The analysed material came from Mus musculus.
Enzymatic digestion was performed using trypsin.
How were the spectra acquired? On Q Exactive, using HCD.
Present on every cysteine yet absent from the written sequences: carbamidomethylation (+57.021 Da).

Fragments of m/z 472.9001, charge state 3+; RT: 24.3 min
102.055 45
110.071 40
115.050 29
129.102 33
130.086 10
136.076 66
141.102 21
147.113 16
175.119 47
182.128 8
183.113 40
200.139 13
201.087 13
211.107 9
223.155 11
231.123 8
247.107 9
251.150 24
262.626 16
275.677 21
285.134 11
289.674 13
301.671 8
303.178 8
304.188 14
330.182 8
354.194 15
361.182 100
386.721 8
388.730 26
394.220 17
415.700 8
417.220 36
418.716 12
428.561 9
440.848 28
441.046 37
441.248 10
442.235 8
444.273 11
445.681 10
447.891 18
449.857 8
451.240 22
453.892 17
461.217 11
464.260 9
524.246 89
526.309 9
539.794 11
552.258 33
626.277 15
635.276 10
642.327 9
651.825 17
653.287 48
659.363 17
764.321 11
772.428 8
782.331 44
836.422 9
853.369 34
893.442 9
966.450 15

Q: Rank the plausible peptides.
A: AK(gg)HLAEEYGER (99%)

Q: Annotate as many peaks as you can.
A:
m/z 361.182: y3
m/z 524.246: y4
m/z 136.076: Y immonium
m/z 653.287: y5
m/z 175.119: y1
m/z 102.055: E immonium
m/z 782.331: y6
m/z 110.071: H immonium
m/z 853.369: y7
m/z 552.258: y9++
m/z 251.150: internal-HL
m/z 451.240: b3
m/z 262.626: y4++
m/z 966.450: y8
m/z 201.087: internal-AE
m/z 223.155: internal-HL-CO
m/z 764.321: y6-H2O
m/z 635.276: y5-H2O
m/z 893.442: b7

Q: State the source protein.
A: WD repeat-containing protein 44 (Wdr44, Q6NVE8), residues 441 to 451.

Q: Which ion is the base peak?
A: The peak at m/z 361.182 is the ion y3, which here means the last 3 residues (GER), charge 1+.

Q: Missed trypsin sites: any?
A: None were missed.

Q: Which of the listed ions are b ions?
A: b3 and b7.